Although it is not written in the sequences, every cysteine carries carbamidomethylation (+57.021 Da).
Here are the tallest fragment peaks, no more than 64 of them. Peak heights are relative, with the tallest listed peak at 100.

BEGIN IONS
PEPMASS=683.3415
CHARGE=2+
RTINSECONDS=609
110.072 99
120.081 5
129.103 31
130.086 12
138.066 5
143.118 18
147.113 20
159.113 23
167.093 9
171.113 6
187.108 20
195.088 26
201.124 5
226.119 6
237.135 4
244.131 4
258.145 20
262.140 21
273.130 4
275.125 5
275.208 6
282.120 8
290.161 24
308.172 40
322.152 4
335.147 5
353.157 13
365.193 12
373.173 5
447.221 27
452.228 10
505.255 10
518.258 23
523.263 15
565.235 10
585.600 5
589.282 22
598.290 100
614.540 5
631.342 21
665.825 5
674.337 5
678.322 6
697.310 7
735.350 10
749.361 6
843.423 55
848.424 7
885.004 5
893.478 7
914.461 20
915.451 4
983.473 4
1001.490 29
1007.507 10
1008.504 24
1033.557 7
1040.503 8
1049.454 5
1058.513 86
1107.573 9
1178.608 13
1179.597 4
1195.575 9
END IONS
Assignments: 147.113 -> y(1) | 262.140 -> y(2) | 447.221 -> y(4) | 518.258 -> y(5) | 631.342 -> y(6) | 843.423 -> y(8) | 914.461 -> y(9) | 1001.490 -> y(10) | 1058.513 -> y(11) | 1195.575 -> y(12) | 598.290 -> y(12)(2+) | 171.113 -> b(2) | 308.172 -> b(3) | 365.193 -> b(4) | 452.228 -> b(5) | 523.263 -> b(6) | 735.350 -> b(8) | 848.424 -> b(9) | 129.103 -> y(1)-H2O | 130.086 -> y(1)-NH3 | 244.131 -> y(2)-H2O | 373.173 -> y(3)-NH3 | 983.473 -> y(10)-H2O | 1040.503 -> y(11)-H2O | 589.282 -> y(12)-H2O(2+) | 290.161 -> b(3)-H2O | 505.255 -> b(6)-H2O | 143.118 -> a(2) | 674.337 -> precursor-H2O(2+) | 167.093 -> internal HG-CO | 195.088 -> internal HG | 237.135 -> internal VH | 282.120 -> internal HGS | 353.157 -> internal HGSA | 110.072 -> imm. H
Likeliest peptide: AVHGSAPDIAGQDK, high
Mods: none; Elemental formula: C57H92N18O21; Theoretical neutral mass: 1364.6684 Da; Mass error: +0.0 ppm; Share of listed intensity explained: 77%; Backbone bonds with an ion: 10 of 13; Protein: Isocitrate dehydrogenase [NAD] subunit 2, mitochondrial (IDH2, P28241); Residues: 294-307; Organism: Saccharomyces cerevisiae; Peptide ends: one end was not made by the enzyme; Residues the ladder does not order: A1-V2, P7-D8, G11-Q12

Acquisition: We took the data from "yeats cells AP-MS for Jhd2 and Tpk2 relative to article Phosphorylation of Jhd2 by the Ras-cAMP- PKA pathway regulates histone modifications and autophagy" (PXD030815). The sample derives from Saccharomyces cerevisiae. Sample conditions: material: affinity-purified protein complexes from cell lysate; medium: YPD rich medium; time: grown to OD600 1.0; extract: anti-FLAG or IgG bead affinity purification, on-bead trypsin digest. The protein sample was treated with trypsin for digestion. Mass spectrometer Q Exactive HF, fragmentation HCD.